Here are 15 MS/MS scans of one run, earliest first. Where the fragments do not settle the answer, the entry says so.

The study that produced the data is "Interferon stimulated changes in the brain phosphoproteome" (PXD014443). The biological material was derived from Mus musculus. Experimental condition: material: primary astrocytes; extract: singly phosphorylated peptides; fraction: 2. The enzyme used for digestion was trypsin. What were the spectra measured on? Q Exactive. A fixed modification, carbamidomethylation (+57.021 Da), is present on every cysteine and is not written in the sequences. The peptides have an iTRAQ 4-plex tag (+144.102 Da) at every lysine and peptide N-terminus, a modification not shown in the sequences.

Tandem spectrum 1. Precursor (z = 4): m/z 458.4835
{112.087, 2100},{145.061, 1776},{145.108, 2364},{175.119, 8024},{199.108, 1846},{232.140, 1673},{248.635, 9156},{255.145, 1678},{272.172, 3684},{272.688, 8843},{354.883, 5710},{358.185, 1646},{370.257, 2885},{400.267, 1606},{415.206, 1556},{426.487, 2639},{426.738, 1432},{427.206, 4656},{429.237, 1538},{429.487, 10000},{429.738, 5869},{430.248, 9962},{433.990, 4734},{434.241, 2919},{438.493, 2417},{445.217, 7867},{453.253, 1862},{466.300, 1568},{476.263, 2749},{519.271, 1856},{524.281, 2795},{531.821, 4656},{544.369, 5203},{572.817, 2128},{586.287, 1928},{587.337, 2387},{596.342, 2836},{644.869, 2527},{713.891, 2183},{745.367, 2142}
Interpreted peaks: 175.119 y1, 272.172 y2, 544.369 y3, 272.688 y3^2, 466.300 y5^2, 531.821 y6^2, 354.883 y6^3, 596.342 y7^2, 644.869 y8^2, 430.248 y8^3, 232.140 b1, 255.145 y2-NH3, 587.337 y7-H2O^2, 358.185 b3-H3PO4, 445.217 b4-H3PO4, 433.990 prec-H3PO4^4, 370.257 internal KP, 519.271 internal MKD, 745.367 internal PEMKD, 112.087 imm R-NH3, 145.108 whole tag, 434.241 prec-H3PO4^4 iso1
Leading candidate: SGS(ph)SPEMKDKPR (weak) / SGSS(ph)PEMKDKPR (weak) / S(ph)GSSPEMKDKPR (very weak)
Too few site-determining ions to place the modification firmly.
Protein: Serine/arginine repetitive matrix protein 2 (Srrm2, Q8BTI8) | Organism: Mus musculus | Observed mass: 1829.905 Da

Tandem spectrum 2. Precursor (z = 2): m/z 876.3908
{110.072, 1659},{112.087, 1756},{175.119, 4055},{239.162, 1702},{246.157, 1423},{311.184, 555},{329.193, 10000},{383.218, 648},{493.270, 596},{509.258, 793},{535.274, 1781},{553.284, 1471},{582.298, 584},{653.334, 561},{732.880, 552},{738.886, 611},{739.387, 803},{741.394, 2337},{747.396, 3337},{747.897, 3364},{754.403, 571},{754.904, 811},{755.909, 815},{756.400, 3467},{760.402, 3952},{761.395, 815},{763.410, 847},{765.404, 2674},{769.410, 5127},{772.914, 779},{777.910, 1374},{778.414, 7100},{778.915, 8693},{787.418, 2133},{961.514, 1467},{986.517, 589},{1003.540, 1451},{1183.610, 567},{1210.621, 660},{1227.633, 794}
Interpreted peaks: 175.119 y1, 329.193 y3, 246.157 b1, 383.218 b2, 311.184 y3-H2O, 582.298 y6-H3PO4, 653.334 y7-H3PO4, 1003.540 y10-H3PO4, 553.284 b4-H3PO4, 747.396 b6-H3PO4, 110.072 imm H, 112.087 imm R-NH3
Leading candidate: THTS(ph)PPRAPSS(ph)PGR (strong) / THT(ph)SPPRAPSS(ph)PGR (very weak)
Too few site-determining ions to place the modification firmly.
Share of listed intensity explained: 33% | Protein: Hepatic and glial cell adhesion molecule (Hepacam, Q640R3) | Organism: Mus musculus | Observed mass: 1750.767 Da | Order not fixed by the main ion series: T3-S11, P12-G13

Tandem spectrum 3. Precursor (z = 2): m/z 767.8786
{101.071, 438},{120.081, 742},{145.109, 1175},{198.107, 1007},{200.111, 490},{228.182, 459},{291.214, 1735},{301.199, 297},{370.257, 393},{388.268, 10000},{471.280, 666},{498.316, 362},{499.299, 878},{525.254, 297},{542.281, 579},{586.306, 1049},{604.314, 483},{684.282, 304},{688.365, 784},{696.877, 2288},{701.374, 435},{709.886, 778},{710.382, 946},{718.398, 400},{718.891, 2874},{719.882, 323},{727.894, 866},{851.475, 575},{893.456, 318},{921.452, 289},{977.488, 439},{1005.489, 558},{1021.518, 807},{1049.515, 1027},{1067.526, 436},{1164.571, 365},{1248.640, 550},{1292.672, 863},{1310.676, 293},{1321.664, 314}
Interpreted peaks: 291.214 y1, 388.268 y2, 851.475 y6, 684.282 b4, 370.257 y2-H2O, 498.316 y3-H2O, 499.299 y3-NH3, 471.280 b3-H3PO4, 586.306 b4-H3PO4, 921.452 b7-H3PO4, 1049.515 b8-H3PO4, 525.254 b8-H3PO4^2, 718.891 prec-H3PO4^2, 101.071 imm Q, 120.081 imm F, 145.109 whole tag
Leading candidate: RTS(ph)DSTFQPK (weak) / RT(ph)SDSTFQPK (very weak)
Too few site-determining ions to place the modification firmly.
Protein: Protein prune homolog 2 (Prune2, Q52KR3) | Organism: Mus musculus | Observed mass: 1533.743 Da

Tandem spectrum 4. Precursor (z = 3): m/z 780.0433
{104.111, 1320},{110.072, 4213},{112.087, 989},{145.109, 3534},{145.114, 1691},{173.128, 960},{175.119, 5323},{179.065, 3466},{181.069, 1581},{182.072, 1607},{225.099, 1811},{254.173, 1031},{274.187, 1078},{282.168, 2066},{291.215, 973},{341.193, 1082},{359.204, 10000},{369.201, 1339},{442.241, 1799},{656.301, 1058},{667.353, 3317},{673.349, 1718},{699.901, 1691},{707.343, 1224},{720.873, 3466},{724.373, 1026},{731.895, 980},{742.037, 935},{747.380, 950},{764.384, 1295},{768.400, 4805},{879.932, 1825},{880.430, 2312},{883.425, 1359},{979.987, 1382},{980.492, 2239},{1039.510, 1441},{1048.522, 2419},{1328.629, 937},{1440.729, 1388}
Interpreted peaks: 175.119 y1, 359.204 y3, 282.168 b1, 369.201 b2, 341.193 y3-H2O, 442.241 y4-H3PO4, 667.353 y6-H3PO4, 768.400 y7-H3PO4, 883.425 y8-H3PO4, 1440.729 y12-H3PO4, 720.873 y12-H3PO4^2, 764.384 y13-H3PO4^2, 879.932 y16-H3PO4^2, 979.987 y18-H3PO4^2, 254.173 a1, 747.380 prec-H3PO4^3, 673.349 internal PGMKD, 110.072 imm H, 112.087 imm R-NH3, 145.109 whole tag, 880.430 y16-H3PO4^2 iso1, 980.492 y18-H3PO4^2 iso1
Leading candidate: HSLSGSSPGMKDTPQT(ph)PSR (strong)
Share of listed intensity explained: 69% | Protein: Serine/arginine repetitive matrix protein 2 (Srrm2, Q8BTI8) | Organism: Mus musculus | Observed mass: 2337.108 Da | Order not fixed by the main ion series: L3-T16, P17-S18

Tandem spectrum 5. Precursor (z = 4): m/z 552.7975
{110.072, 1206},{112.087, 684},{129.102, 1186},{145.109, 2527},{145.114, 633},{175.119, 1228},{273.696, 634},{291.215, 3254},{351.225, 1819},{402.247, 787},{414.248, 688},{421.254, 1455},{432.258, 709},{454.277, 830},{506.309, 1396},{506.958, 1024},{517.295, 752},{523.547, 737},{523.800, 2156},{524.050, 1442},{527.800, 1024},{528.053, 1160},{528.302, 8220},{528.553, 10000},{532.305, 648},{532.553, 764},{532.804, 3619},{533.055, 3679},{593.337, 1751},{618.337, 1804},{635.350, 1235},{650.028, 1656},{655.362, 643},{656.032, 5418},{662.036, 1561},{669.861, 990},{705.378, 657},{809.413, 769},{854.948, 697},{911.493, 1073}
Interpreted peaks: 291.215 y1, 506.309 y3, 593.337 y4, 809.413 y6, 635.350 y9^2, 432.258 b3, 351.225 b5^2, 402.247 y2-NH3, 532.305 y7-H2O^2, 669.861 y10-H3PO4^2, 705.378 y11-H3PO4^2, 414.248 b3-H2O, 421.254 b7-H3PO4^2, 528.302 prec-H3PO4^4, 112.087 imm R-NH3, 145.109 whole tag, 528.553 prec-H3PO4^4 iso1
Leading candidate: LSSLRAS(ph)TSKSESSQK (strong)
Share of listed intensity explained: 52% | Protein: Small ribosomal subunit protein eS6 (Rps6, P62754) | Organism: Mus musculus | Observed mass: 2207.161 Da | Order not fixed by the main ion series: L1-S3, L4-R5, A6-S7, T8-K10, S11-E12, S14-Q15

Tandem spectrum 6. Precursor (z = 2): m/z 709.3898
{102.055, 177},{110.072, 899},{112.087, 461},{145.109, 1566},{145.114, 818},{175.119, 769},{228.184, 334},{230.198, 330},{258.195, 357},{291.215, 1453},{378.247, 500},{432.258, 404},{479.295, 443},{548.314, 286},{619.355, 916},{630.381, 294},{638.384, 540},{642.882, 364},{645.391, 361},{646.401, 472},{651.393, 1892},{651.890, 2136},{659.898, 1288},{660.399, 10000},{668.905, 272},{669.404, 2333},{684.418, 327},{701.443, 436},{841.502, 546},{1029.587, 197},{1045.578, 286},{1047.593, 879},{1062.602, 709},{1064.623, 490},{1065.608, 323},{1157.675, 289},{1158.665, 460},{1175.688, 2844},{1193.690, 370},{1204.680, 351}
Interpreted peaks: 291.215 y1, 378.247 y2, 479.295 y3, 258.195 b1, 432.258 b3, 701.443 b5, 548.314 y4-H3PO4, 619.355 y5-H3PO4, 1062.602 y9-H3PO4, 684.418 b5-NH3, 841.502 b7-H3PO4, 1029.587 b9-H3PO4, 230.198 a1, 660.399 prec-H3PO4^2, 112.087 imm R-NH3, 145.109 whole tag
Leading candidate: LSSLRAS(ph)TSK (very strong)
Share of listed intensity explained: 50% | Protein: Small ribosomal subunit protein eS6 (Rps6, P62754) | Organism: Mus musculus | Observed mass: 1416.765 Da | Order not fixed by the main ion series: L4-R5, A6-S7

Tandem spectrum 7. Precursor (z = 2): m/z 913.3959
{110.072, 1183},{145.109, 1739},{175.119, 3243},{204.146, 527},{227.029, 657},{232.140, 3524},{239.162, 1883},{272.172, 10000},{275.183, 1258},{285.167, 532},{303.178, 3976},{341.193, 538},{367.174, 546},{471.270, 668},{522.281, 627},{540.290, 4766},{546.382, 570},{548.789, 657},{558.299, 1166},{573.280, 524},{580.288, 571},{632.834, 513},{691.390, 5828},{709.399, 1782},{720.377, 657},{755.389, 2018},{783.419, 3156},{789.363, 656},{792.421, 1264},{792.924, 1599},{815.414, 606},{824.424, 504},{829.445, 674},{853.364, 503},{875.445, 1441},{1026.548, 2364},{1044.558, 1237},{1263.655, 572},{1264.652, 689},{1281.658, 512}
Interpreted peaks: 175.119 y1, 272.172 y2, 853.364 y7, 232.140 b1, 303.178 b2, 471.270 b4, 558.299 b5, 341.193 y3-H3PO4, 755.389 y7-H3PO4, 789.363 y7-CH4SO, 285.167 b2-H2O, 540.290 b5-H2O, 875.445 b8-H3PO4, 204.146 a1, 275.183 a2, 110.072 imm H, 145.109 whole tag
Leading candidate: SAPASPT(ph)HPGLM(ox)S(ph)PR (moderate) / SAPAS(ph)PTHPGLM(ox)S(ph)PR (very weak)
Too few site-determining ions to place the modification firmly.
Protein: Forkhead box protein K1 (Foxk1, P42128) | Organism: Mus musculus | Observed mass: 1824.777 Da

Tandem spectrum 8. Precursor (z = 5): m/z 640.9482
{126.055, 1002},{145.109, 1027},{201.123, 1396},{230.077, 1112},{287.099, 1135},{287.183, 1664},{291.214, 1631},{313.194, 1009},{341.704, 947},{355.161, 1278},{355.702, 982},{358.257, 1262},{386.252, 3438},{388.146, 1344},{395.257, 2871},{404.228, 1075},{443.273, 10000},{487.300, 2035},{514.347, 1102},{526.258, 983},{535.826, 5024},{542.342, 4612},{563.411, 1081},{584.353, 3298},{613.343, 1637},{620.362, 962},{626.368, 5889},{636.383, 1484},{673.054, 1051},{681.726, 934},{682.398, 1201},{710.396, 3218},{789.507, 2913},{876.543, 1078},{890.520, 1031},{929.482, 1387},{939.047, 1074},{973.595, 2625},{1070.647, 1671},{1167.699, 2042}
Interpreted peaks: 291.214 y1, 563.411 y2, 789.507 y4, 395.257 y4^2, 876.543 y5, 973.595 y6, 487.300 y6^2, 1070.647 y7, 535.826 y7^2, 1167.699 y8, 584.353 y8^2, 890.520 y12^2, 939.047 y13^2, 626.368 y13^3, 287.183 b2, 386.252 b3, 443.273 b4, 542.342 b5, 929.482 b9, 682.398 b7-H2O, 358.257 a3, 514.347 a5, 201.123 internal VT, 230.077 internal ND, 287.099 internal GND, 388.146 internal TGND, 613.343 internal PNKE, 710.396 internal PPNKE, 145.109 whole tag
Leading candidate: AAVGVTGNDITT(ph)PPNKEPPPSPEKK (moderate) / AAVGVTGNDIT(ph)TPPNKEPPPSPEKK (very weak) / AAVGVT(ph)GNDITTPPNKEPPPSPEKK (very weak)
Too few site-determining ions to place the modification firmly.
Protein: Microtubule-associated protein 4 (Map4, P27546) | Organism: Mus musculus | Observed mass: 3199.705 Da

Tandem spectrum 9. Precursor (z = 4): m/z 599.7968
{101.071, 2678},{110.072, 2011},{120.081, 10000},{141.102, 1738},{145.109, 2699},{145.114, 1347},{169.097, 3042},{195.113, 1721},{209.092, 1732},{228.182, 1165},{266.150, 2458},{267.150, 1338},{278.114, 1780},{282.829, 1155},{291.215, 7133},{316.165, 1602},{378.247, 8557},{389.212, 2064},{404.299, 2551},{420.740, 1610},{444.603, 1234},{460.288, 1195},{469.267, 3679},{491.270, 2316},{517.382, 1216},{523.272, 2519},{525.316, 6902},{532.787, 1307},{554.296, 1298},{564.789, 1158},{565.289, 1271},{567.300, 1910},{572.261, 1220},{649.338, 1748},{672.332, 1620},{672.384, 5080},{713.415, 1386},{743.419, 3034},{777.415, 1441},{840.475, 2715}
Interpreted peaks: 291.215 y1, 378.247 y2, 525.316 y3, 672.384 y4, 743.419 y5, 840.475 y6, 420.740 y6^2, 469.267 y7^2, 572.261 b8^2, 777.415 b5-H3PO4, 389.212 b5-H3PO4^2, 523.272 b8-H3PO4^2, 141.102 internal PA-CO, 169.097 internal PA, 195.113 internal PP, 266.150 internal PPA, 316.165 internal PAF, 101.071 imm Q, 120.081 imm F, 145.109 whole tag
Leading candidate: M(ox)GSKS(ph)PGNTSQPPAFFSK (strong) / M(ox)GS(ph)KSPGNTSQPPAFFSK (very weak)
Too few site-determining ions to place the modification firmly.
Share of listed intensity explained: 70% | Protein: Nuclear receptor corepressor 2 (Ncor2, Q9WU42) | Organism: Mus musculus | Observed mass: 2395.158 Da | Order not fixed by the main ion series: M1-N8, T9-Q11

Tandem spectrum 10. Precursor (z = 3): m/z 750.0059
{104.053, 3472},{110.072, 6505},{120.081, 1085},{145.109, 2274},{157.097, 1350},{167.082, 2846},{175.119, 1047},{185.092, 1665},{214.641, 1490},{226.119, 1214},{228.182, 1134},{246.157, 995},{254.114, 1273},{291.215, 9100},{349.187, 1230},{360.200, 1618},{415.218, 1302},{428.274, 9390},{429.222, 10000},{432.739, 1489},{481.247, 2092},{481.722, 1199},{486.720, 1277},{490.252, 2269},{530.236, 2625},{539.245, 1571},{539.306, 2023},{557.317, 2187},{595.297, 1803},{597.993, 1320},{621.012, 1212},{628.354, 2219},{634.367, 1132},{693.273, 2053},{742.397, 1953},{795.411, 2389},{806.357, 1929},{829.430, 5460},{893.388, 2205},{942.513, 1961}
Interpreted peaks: 291.215 y1, 428.274 y2, 214.641 y2^2, 557.317 y3, 628.354 y4, 742.397 y5, 829.430 y6, 415.218 y6^2, 942.513 y7, 246.157 b1, 360.200 b2, 539.306 y3-H2O, 429.222 b3-H3PO4, 693.273 b5-H3PO4, 806.357 b6-H3PO4, 893.388 b7-H3PO4, 157.097 internal SP-CO, 167.082 internal SP-H2O, 185.092 internal SP, 104.053 imm M, 110.072 imm H, 145.109 whole tag
Leading candidate: TNS(ph)PS(ph)ISPSMLSNAEHK (moderate) / TNS(ph)PSIS(ph)PSMLSNAEHK (very weak)
Too few site-determining ions to place the modification firmly.
Protein: Ataxin-2 (Atxn2, O70305) | Organism: Mus musculus | Observed mass: 2246.996 Da

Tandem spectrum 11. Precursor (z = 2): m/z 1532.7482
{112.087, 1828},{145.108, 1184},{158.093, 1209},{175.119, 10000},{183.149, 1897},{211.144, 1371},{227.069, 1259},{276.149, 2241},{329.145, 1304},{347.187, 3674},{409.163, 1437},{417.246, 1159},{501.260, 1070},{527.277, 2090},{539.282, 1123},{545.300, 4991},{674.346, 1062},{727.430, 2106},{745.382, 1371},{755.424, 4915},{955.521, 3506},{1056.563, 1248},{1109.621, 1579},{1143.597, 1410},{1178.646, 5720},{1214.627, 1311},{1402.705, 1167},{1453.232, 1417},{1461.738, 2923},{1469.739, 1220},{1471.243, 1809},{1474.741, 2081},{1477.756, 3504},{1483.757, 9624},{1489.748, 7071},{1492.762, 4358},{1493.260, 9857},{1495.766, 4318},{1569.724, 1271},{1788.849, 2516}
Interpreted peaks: 175.119 y1, 417.246 y3, 545.300 y4, 674.346 y5, 745.382 y6, 955.521 y8, 1056.563 y9, 1143.597 y10, 1214.627 y11, 1402.705 y13, 1489.748 y14, 1788.849 y17, 276.149 b1, 347.187 b2, 755.424 b6, 1109.621 b9, 158.093 y1-NH3, 527.277 b4-H2O, 1178.646 b10-H3PO4, 1477.756 b13-H3PO4, 727.430 a6, 1483.757 prec-H3PO4^2, 183.149 internal PI-CO, 211.144 internal PI, 329.145 internal AEQ, 539.282 internal PIAEQ, 112.087 imm R-NH3, 145.108 whole tag
Leading candidate: MAPTPIPTRS(ph)PSDSSTASTPIAEQIER (strong)
Share of listed intensity explained: 71% | Protein: Drebrin (Dbn1, Q9QXS6) | Organism: Mus musculus | Observed mass: 3063.482 Da | Order not fixed by the main ion series: P3-I6, P7-R9, P11-D13, S15-T16, P20-I21, I25-E26

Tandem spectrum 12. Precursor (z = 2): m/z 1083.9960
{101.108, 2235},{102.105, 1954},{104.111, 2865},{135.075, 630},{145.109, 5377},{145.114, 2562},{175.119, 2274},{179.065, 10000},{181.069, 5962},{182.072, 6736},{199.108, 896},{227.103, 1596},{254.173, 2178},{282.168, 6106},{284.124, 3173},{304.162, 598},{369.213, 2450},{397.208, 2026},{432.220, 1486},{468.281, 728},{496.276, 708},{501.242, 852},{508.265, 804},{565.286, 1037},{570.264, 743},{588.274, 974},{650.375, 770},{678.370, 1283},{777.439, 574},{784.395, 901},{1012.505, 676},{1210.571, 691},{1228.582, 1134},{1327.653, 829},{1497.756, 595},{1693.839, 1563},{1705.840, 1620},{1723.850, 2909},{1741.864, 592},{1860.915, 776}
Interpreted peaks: 175.119 y1, 304.162 y2, 432.220 y3, 282.168 b1, 508.265 b3, 565.286 b4, 678.370 b5, 777.439 b6, 501.242 y4-H3PO4, 588.274 y5-H3PO4, 254.173 a1, 650.375 a5, 284.124 internal PEG, 397.208 internal PEGI, 496.276 internal PEGIV, 145.109 whole tag
Leading candidate: HPEGIVSEVEM(ox)LSS(ph)QER (strong) / HPEGIVSEVEM(ox)LS(ph)SQER (very weak)
Too few site-determining ions to place the modification firmly.
Share of listed intensity explained: 37% | Protein: A-kinase anchor protein 12 (Akap12, Q9WTQ5) | Organism: Mus musculus | Observed mass: 2165.977 Da | Order not fixed by the main ion series: P2-E3, S7-S14

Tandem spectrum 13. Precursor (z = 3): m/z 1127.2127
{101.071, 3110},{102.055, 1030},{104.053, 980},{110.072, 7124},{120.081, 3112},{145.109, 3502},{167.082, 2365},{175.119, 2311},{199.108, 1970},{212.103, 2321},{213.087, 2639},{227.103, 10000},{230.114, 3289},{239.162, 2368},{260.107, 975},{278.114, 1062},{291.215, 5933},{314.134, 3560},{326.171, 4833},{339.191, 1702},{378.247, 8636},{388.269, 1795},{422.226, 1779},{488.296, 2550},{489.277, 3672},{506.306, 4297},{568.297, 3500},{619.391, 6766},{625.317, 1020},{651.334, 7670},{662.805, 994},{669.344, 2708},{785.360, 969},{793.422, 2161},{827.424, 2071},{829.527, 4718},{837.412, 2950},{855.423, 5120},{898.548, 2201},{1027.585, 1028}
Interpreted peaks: 291.215 y1, 378.247 y2, 506.306 y3, 619.391 y4, 829.527 y6, 339.191 b2, 568.297 b4, 669.344 b5, 855.423 b6, 488.296 y3-H2O, 489.277 y3-NH3, 898.548 y7-H3PO4, 1027.585 y8-H3PO4, 422.226 b3-H2O, 651.334 b5-H2O, 326.171 b5-H2O^2, 837.412 b6-H2O, 662.805 b11-H2O^2, 827.424 a6, 199.108 internal PE-CO, 212.103 internal TQ-H2O, 213.087 internal PD, 227.103 internal PE, 230.114 internal TQ, 260.107 internal MQ, 314.134 internal PDT, 101.071 imm Q, 102.055 imm E, 104.053 imm M, 110.072 imm H, 145.109 whole tag
Leading candidate: GHTQTWPDTSSPEVMQTQVES(ph)PLLQSK (moderate) / GHTQTWPDTSS(ph)PEVMQTQVESPLLQSK (very weak)
Too few site-determining ions to place the modification firmly.
Protein: Serine/arginine repetitive matrix protein 2 (Srrm2, Q8BTI8) | Organism: Mus musculus | Observed mass: 3378.616 Da

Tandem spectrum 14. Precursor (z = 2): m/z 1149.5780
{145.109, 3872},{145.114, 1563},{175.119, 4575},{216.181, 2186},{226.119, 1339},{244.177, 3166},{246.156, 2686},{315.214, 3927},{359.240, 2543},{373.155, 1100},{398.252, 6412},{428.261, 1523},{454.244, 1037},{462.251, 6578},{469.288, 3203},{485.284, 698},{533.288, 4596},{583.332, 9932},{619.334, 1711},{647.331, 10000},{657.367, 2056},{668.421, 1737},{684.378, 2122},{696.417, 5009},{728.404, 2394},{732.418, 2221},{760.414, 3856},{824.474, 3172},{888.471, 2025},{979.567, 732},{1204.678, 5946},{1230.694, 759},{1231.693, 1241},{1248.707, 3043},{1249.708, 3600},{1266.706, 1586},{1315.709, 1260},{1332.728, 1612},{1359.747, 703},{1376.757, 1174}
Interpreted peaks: 175.119 y1, 246.156 y2, 359.240 y3, 244.177 b1, 315.214 b2, 462.251 b3, 533.288 b4, 647.331 b5, 760.414 b6, 888.471 b7, 428.261 y4-H3PO4, 657.367 y7-H3PO4, 728.404 y8-H3PO4, 398.252 b3-CH4SO, 469.288 b4-CH4SO, 583.332 b5-CH4SO, 696.417 b6-CH4SO, 824.474 b7-CH4SO, 216.181 a1, 619.334 a5, 732.418 a6, 226.119 internal QP, 373.155 internal PQM(ox), 145.109 whole tag
Leading candidate: VAM(ox)ANIQPQM(ox)LVAGATS(ph)IAR (strong)
Share of listed intensity explained: 76% | Protein: Vinculin (Vcl, Q64727) | Organism: Mus musculus | Observed mass: 2297.141 Da | Order not fixed by the main ion series: P8-S17

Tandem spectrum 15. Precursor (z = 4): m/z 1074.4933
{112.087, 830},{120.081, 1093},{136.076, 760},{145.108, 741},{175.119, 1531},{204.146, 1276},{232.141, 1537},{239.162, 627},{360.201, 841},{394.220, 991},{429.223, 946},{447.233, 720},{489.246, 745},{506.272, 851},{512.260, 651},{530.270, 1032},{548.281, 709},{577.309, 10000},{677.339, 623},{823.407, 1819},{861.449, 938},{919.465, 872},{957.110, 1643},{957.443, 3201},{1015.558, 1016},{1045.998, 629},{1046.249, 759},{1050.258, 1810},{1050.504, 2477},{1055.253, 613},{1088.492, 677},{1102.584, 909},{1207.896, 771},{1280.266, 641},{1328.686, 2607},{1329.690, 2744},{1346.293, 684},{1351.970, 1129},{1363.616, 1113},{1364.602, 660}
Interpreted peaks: 175.119 y1, 506.272 y4, 577.309 y5, 1015.558 y9, 1102.584 y10, 1328.686 y12, 232.141 b1, 360.201 b2, 447.233 b3, 548.281 b4, 823.407 b6, 489.246 y4-NH3, 861.449 y16-H3PO4^2, 429.223 b3-H2O, 530.270 b4-H2O, 677.339 b5-H2O, 919.465 b7-NH3, 204.146 a1, 112.087 imm R-NH3, 120.081 imm F, 136.076 imm Y, 145.108 whole tag, 1329.690 y12 iso1
Leading candidate: SQSTFQLYSEAEREASWSEDRPGT(ph)PESPLLDAPFSR (moderate) / SQSTFQLYS(ph)EAEREASWSEDRPGTPESPLLDAPFSR (very weak) / SQSTFQLYSEAEREAS(ph)WSEDRPGTPESPLLDAPFSR (very weak) / SQSTFQLYSEAEREASWS(ph)EDRPGTPESPLLDAPFSR (very weak)
Too few site-determining ions to place the modification firmly.
Protein: Protein Shroom3 (Shroom3, Q9QXN0) | Organism: Mus musculus | Observed mass: 4293.944 Da